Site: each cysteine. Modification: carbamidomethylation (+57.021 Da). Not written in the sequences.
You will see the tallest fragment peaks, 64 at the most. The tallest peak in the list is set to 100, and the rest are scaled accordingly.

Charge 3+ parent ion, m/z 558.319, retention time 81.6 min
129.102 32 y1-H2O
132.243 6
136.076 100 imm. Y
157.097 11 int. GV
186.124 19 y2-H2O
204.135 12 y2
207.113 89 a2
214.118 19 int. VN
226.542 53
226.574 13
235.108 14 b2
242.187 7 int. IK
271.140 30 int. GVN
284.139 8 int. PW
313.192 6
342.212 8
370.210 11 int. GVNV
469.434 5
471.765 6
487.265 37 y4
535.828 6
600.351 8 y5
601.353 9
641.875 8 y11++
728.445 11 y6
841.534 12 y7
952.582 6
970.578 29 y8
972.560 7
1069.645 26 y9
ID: AYGVNVVEIKLPWGK
Confidence: 0.99
Alternative assignments: none found
Monoisotopic mass: 1671.9348 Da
Explained intensity: 79%
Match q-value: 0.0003
Observed mass: 1671.935 Da

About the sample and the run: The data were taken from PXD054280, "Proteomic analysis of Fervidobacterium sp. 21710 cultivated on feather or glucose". Experimental condition: organism: Fervidobacterium sp; strain: DSM 21710; genome: CP126500. Proteolytic enzyme: trypsin. Acquired on Orbitrap Exploris 480.